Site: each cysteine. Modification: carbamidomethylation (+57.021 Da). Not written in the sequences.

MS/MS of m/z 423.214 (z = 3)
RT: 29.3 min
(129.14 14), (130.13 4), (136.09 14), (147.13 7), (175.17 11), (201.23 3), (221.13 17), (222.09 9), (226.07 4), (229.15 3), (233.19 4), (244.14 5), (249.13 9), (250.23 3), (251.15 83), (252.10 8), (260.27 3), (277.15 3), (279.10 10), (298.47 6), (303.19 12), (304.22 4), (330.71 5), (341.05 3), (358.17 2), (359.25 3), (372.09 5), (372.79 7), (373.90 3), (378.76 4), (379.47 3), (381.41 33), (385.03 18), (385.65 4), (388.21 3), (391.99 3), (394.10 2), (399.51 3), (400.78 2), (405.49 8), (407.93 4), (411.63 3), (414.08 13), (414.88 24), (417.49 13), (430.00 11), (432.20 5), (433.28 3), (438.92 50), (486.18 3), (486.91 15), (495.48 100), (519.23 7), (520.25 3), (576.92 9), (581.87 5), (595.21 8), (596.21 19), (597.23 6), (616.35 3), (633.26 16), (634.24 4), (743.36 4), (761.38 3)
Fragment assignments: 175.17 -> y1; 303.19 -> y2; 432.20 -> y3; 519.23 -> y4; 633.26 -> y5; 761.38 -> y6; 381.41 -> y6++; 438.92 -> y7++; 495.48 -> y8++; 576.92 -> y9++; 385.03 -> y9+++; 279.10 -> b2; 251.15 -> a2; 417.49 -> parent-H2O+++; 136.09 -> imm. Y; 520.25 -> y4 isotope; 634.24 -> y5 isotope
Call: DYLDKNSEKR - very strong, 99%
Theoretical neutral mass: 1266.6204 Da
Intensity explained: 58%
Bond coverage: 9 of 9
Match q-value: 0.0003
Order taken from the database: none

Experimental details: Protein cleavage by trypsin. Ions fragmented via HCD. Expect fragment mass errors of up to 0.5 m/z.